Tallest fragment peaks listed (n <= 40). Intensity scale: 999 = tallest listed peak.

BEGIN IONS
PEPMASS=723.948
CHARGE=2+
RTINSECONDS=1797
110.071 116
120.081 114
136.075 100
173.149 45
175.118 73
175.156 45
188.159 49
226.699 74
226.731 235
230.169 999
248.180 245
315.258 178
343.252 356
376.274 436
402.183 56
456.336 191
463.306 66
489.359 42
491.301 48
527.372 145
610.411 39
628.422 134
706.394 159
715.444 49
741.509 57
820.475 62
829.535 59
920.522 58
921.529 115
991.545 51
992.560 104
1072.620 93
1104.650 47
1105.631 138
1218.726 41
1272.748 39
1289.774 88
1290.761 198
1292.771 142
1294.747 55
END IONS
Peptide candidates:
1) [TMT6plex]-LLATISQDK[TMT6plex] - 0.99
Chemical formula: C59[13C]8H117N13[15N]2O19; Theoretical neutral mass: 1445.8859 Da; Explained intensity: 55%; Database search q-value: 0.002; Neutral mass: 1445.881 Da; Order not shown by the fragments: S6-Q7
Identified fragments:
ion	m/z
y1 +K[TMT6plex]	376.274
y2 +D	491.301
y4 +SQ	706.394
y6 +TI	920.522
y7 +A	991.545
y8 +L	1104.650
b1 +[TMT6plex]-L	343.252
b2 +L	456.336
b3 +A	527.372
b4 +T	628.422
b5 +I	741.509
b4-H2O	610.411
a1	315.258
precursor-NH3 2+	715.444
cleaved tag	230.169

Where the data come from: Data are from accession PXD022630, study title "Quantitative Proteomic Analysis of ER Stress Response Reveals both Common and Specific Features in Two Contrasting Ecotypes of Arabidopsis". Derived from Arabidopsis thaliana. The sample: material: whole seedlings. Digested with trypsin. MS/MS on Q Exactive, fragmentation by HCD.